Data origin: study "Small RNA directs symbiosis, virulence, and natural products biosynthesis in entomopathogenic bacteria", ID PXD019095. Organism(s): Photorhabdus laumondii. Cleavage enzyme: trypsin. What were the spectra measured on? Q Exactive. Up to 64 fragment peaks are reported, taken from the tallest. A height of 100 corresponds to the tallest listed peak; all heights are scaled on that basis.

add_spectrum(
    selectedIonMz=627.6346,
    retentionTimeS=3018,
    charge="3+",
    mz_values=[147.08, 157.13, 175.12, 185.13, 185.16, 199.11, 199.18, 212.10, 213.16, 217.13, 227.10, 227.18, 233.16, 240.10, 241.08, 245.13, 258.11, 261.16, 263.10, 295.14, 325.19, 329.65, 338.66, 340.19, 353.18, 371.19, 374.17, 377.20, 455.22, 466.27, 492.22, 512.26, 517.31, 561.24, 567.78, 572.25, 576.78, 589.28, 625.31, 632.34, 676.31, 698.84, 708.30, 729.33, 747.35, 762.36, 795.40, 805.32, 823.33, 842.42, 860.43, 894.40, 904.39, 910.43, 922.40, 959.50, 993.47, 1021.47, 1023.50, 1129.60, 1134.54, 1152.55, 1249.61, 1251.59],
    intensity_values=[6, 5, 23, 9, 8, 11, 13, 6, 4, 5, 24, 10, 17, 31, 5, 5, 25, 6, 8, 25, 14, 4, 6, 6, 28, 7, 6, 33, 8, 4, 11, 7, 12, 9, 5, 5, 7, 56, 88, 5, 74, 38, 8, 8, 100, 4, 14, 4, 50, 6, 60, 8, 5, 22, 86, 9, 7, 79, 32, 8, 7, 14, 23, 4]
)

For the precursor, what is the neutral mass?
Using (m/z − 1.00728) × 3, the mass is 1879.882 Da.

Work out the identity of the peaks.
175.12 is y1 | 377.20 is y3 | 492.22 is y4 | 589.28 is y5 | 295.14 is y5++ | 676.31 is y6 | 338.66 is y6++ | 747.35 is y7 | 860.43 is y8 | 959.50 is y9 | 561.24 is b5 | 708.30 is b6 | 823.33 is b7 | 922.40 is b8 | 1021.47 is b9 | 1134.54 is b10 | 567.78 is b10++ | 572.25 is y5-NH3 | 329.65 is y6-H2O++ | 729.33 is y7-H2O | 842.42 is y8-H2O | 805.32 is b7-H2O | 904.39 is b8-H2O | 894.40 is a8 | 993.47 is a9 | 157.13 is int. IA-CO | 185.13 is int. IA | 185.16 is int. VI-CO | 213.16 is int. VI | 263.10 is int. DF

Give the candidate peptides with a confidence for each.
KGEMDFDVVIASPDAMR
Assignment confidence: 99%
Apparently also in the isolation window: EQIIFPEIDYDKVDR (3+), giving 258.11 is b2 | 371.19 is b3 | 517.31 is y4 | 632.34 is y5 | 795.40 is y6 | 910.43 is y7 | 1152.55 is y9 | 1249.61 is y10